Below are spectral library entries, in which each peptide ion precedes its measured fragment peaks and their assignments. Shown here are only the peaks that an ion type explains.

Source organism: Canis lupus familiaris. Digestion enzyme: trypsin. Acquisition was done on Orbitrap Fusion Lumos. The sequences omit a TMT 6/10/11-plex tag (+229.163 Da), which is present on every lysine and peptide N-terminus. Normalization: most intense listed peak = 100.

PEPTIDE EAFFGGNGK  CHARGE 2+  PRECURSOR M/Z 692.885
120.08/7 [imm F] 230.17/100 [tag ion] 331.22/32 [a1] 359.21/64 [b1] 376.28/21 [y1] 402.25/24 [a2] 430.25/56 [b2] 433.30/22 [y2] 547.34/15 [y3] 549.32/27 [a3]
577.32/59 [b3] 604.36/18 [y4] 661.38/35 [y5] 683.88/6 [p-H2O(2+)] 684.38/12 [p-NH3(2+)] 696.39/14 [a4] 724.39/20 [b4] 781.41/14 [b5] 808.45/40 [y6] 838.43/8 [b6]
924.48/9 [a7] 952.47/14 [b7] 955.52/29 [y7] 1026.56/39 [y8]
Confidence: 99%

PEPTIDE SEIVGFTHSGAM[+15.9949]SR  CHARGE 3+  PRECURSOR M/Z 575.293
110.07/67 [imm H] 120.08/37 [imm F] 158.09/9 [y1-NH3] 175.12/27 [y1] 225.10/7 [int(HS)] 230.17/46 [tag ion] 239.11/10 [int(TH)] 245.12/9 [y2-NH3] 262.15/8 [y2] 317.20/7 [b1]
372.17/13 [y7-H2O(2+)] 418.25/13 [a2] 446.25/69 [b2] 473.25/33 [y5-CH4SO] 531.33/16 [a3] 537.25/19 [y5] 559.33/91 [b3] 560.28/100 [y6-CH4SO] 585.31/6 [b9-H2O(2+)] 624.28/37 [y6]
658.40/43 [b4] 697.34/53 [y7-CH4SO] 715.42/100 [b5] 761.34/19 [y7] 798.39/17 [y8-CH4SO] 834.49/22 [a6] 862.49/35 [b6] 935.53/6 [a7] 945.53/11 [b7-H2O] 963.54/27 [b7]
1002.48/12 [y10-CH4SO]
Confidence: 99%

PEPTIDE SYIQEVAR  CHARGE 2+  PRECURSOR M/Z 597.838
102.05/8 [imm E] 112.09/5 [imm R-NH3] 136.08/5 [imm Y] 158.09/13 [y1-NH3] 175.12/58 [y1] 229.13/18 [y2-NH3] 230.17/82 [tag ion] 317.20/22 [b1] 328.20/9 [y3-NH3] 345.22/38 [y3]
452.27/14 [a2] 480.27/42 [b2] 565.35/14 [a3] 593.35/54 [b3] 602.33/12 [y5] 715.41/14 [y6] 721.41/53 [b4] 822.45/21 [a5] 850.45/100 [b5] 878.47/27 [y7]
921.52/9 [a6] 949.52/22 [b6] 1020.56/14 [b7]
Confidence: 99%